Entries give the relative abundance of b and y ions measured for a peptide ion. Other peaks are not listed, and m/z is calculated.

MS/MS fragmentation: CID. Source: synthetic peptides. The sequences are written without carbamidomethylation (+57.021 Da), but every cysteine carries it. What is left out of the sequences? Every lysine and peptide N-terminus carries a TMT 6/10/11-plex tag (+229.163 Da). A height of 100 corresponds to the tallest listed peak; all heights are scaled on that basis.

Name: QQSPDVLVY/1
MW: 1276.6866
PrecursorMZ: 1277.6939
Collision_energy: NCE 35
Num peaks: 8
358.229 2 b1
486.287 22 b2
573.319 41 b3
705.382 2 y6
785.399 100 b5
884.468 55 b6
997.552 61 b7
1096.620 53 b8

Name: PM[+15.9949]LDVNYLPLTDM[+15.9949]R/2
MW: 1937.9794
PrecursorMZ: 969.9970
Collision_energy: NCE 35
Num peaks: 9
322.154 40 y2
702.369 80 b4
748.366 60 y6
861.450 20 y7
915.481 40 b6
1078.544 40 b7
1191.628 100 b8
1237.625 60 y10
1617.840 80 b12

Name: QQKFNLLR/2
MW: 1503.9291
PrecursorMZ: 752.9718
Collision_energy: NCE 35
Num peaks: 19
288.203 4 y2
358.229 18 b1
401.287 5 y3
486.287 11 b2
495.810 7 b4^2+
510.332 5 y6^2+
515.330 16 y4
552.832 73 b5^2+
574.361 13 y7^2+
609.374 100 b6^2+
662.398 18 y5
665.916 78 b7^2+
843.545 15 b3
990.614 9 b4
1019.656 17 y6
1104.657 16 b5
1147.715 23 y7
1217.741 24 b6
1330.825 63 b7

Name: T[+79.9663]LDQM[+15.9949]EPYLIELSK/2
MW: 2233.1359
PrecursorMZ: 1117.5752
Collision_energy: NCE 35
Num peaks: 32
376.276 9 y1
411.184 8 b1
463.308 17 y2
524.268 3 b2
576.392 18 y3
596.363 25 y8^2+
639.295 44 b3
660.884 3 y9^2+
705.434 30 y4
734.402 100 y10^2+
767.354 12 b4
798.431 3 y11^2+
818.518 21 y5
855.945 3 y12^2+
912.487 3 y13^2+
914.389 8 b5
931.603 21 y6
1043.432 25 b6
1094.666 10 y7
1140.485 1 b7
1191.719 59 y8
1303.548 7 b8
1320.761 16 y9
1416.632 5 b9
1467.797 9 y10
1529.716 6 b10
1595.855 34 y11
1658.759 6 b11
1710.882 10 y12
1771.843 6 b12
1823.966 9 y13
1858.875 2 b13

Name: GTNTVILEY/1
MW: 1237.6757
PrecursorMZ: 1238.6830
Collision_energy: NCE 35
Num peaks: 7
388.239 1 b2
502.282 6 b3
603.330 19 b4
702.398 48 b5
815.482 70 b6
928.567 59 b7
1057.609 100 b8